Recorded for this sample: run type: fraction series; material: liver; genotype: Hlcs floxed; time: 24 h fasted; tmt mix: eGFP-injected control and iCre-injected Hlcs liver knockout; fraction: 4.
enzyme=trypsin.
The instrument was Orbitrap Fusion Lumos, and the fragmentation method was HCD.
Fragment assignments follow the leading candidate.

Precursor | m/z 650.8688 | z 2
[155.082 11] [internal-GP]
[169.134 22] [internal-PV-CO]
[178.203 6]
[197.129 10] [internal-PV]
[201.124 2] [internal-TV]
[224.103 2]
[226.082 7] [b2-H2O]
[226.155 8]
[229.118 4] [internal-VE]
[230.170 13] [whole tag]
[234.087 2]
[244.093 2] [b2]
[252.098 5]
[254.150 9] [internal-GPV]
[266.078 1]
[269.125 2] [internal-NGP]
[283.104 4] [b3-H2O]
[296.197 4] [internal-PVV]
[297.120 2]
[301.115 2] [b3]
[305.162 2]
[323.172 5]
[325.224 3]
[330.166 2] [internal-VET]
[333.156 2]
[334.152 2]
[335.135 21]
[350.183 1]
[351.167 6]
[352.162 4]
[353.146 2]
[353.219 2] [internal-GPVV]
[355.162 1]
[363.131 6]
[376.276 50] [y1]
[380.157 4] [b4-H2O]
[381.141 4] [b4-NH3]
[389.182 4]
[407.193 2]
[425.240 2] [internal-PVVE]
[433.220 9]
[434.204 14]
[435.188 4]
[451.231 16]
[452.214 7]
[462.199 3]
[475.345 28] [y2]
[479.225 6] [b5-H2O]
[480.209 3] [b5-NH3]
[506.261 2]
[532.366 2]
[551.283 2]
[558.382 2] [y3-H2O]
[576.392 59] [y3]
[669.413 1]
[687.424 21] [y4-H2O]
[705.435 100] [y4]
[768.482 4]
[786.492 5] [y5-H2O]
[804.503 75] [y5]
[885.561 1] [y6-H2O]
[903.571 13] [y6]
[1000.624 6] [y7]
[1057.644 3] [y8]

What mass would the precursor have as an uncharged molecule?
1299.723 Da, which is the difference m/z − 1.00728 multiplied by 2.

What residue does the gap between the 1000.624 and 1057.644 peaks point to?
Here the gap is 57.020, a match for glycine (G) with its residue mass of 57.021.

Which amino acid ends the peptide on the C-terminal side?
Lysine [K].

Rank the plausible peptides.
ENGPVVETVK(tmt) (confidence 99%)

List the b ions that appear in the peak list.
b2 and b3.

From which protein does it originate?
Polyribonucleotide nucleotidyltransferase 1, mitochondrial (Pnpt1, Q8K1R3), residues 602 to 611.

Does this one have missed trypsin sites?
No missed cleavages.

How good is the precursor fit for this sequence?
A theoretical m/z of 650.8691 puts the error at -0.5 ppm.